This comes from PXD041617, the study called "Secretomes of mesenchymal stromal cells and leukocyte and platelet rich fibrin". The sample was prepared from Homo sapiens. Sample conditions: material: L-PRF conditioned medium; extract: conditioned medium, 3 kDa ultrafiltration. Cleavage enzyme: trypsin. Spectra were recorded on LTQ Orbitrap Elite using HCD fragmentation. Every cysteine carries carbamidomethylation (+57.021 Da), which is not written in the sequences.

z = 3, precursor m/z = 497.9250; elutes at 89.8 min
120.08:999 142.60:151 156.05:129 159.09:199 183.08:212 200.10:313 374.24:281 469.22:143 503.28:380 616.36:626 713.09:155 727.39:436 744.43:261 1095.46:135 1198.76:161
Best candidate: AQWQSFQLEGGLK (highly likely)
Formula: C68H102N18O20 | Theoretical neutral mass: 1490.7518 Da | Mass error: +0.9 ppm | Bond coverage: 5 of 12 | Source protein: Alpha-2-macroglobulin (A2M, P01023) | Residues: 176-188 | Species: Homo sapiens | Observed mass: 1490.753 Da | Order taken from the database: A1-Q2, W3-F6, G10-K13
Ions assigned:
| m/z | ion |
|---|---|
| 374.24 | y4 |
| 503.28 | y5 |
| 616.36 | y6 |
| 744.43 | y7 |
| 200.10 | b2 |
| 727.39 | y7-NH3 |
| 183.08 | b2-NH3 |
| 120.08 | F immonium |
| 159.09 | W immonium |